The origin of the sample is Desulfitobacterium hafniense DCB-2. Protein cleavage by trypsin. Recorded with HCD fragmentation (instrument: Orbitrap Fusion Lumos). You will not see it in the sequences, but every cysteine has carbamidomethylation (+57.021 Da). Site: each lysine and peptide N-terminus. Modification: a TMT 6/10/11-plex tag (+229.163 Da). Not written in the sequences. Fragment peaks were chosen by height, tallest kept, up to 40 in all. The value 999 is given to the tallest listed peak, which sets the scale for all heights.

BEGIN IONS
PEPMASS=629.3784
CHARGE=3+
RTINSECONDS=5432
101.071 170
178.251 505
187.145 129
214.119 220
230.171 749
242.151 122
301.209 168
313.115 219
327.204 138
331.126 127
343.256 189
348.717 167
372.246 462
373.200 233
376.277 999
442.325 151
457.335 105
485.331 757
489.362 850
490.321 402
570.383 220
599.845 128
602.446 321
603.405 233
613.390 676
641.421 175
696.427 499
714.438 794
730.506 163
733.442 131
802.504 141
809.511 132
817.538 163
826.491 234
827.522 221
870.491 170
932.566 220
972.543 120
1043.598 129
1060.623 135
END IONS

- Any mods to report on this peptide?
  Modifications to report: none.

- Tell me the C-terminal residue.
  The residue is lysine (K).

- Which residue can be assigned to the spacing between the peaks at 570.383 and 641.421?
  The distance between the peaks is 71.038, which fits the residue mass of alanine (A), 71.037.

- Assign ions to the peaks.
  376.28 (y1 +K) | 490.32 (y2 +N) | 603.41 (y3 +L) | 802.50 (y5 +AQ) | 343.26 (b1 +I) | 442.33 (b2 +V) | 570.38 (b3 +Q) | 641.42 (b4 +A) | 870.49 (b6 +ND) | 714.44 (y4-NH3) | 313.12 (int. NDT-H2O) | 331.13 (int. NDT) | 101.07 (immonium Q) | 230.17 (intact tag)

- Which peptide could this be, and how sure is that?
  IVQANDTLAQLNK, confident, 99%

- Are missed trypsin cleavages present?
  Zero.

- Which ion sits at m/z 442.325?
  The signal at m/z 442.325 is annotated b2: the first 2 residues (IV), charge 1+.

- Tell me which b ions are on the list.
  b1, b2, b3, b4 and b6.